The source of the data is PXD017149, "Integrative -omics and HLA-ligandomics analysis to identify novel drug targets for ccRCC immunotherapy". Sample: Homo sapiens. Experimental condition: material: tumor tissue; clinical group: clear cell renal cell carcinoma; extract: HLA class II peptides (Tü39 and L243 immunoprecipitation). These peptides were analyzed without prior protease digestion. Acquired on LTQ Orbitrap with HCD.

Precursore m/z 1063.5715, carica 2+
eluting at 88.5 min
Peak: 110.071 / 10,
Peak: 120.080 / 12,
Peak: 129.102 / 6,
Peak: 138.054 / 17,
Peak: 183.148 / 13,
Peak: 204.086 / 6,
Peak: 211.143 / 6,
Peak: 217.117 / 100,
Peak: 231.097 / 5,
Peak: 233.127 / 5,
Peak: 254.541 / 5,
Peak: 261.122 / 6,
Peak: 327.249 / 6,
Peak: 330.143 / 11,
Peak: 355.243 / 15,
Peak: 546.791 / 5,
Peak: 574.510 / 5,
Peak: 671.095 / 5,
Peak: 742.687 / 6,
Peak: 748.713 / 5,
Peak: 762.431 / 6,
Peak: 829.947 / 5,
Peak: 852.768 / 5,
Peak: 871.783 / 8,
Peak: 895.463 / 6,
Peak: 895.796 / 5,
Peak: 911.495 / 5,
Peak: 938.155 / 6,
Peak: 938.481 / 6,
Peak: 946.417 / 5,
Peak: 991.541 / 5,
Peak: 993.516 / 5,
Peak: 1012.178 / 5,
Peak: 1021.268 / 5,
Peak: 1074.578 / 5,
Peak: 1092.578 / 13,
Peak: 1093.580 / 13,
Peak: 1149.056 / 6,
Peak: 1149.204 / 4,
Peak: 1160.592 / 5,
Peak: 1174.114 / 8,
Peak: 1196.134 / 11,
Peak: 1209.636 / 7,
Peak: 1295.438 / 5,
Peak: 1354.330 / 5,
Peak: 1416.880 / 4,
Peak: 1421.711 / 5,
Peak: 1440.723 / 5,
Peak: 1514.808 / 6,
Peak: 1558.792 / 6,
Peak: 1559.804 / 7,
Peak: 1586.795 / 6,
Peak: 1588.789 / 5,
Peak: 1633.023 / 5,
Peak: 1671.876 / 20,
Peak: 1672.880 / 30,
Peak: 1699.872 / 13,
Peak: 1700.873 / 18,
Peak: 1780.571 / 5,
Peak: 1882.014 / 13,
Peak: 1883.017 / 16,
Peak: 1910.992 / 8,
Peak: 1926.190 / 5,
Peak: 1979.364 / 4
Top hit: RVVPYFTQTPYSFLPLPT
Confidence in the match: strong, 90%
Mods: none
Elemental formula: C104H152N22O26
Calculated mass: 2125.1248 Da
Share of listed intensity explained: 49%
Bonds covered: 7 of 17
Residues whose order the peaks leave open: R1-V3, P4-F6, T7-Q8, P10-F13, P15-L16, P17-T18
What each peak is: 120.080 immonium F, 217.117 y2, 327.249 a3, 355.243 b3, 546.791 b9(2+), 762.431 b6, 991.541 b8, 1074.578 b9-H2O, 1092.578 b9, 1093.580 b9 isotope, 1421.711 b12-H2O, 1558.792 a13, 1559.804 a13 isotope, 1586.795 b13, 1671.876 a14, 1672.880 a14 isotope, 1699.872 b14, 1700.873 b14 isotope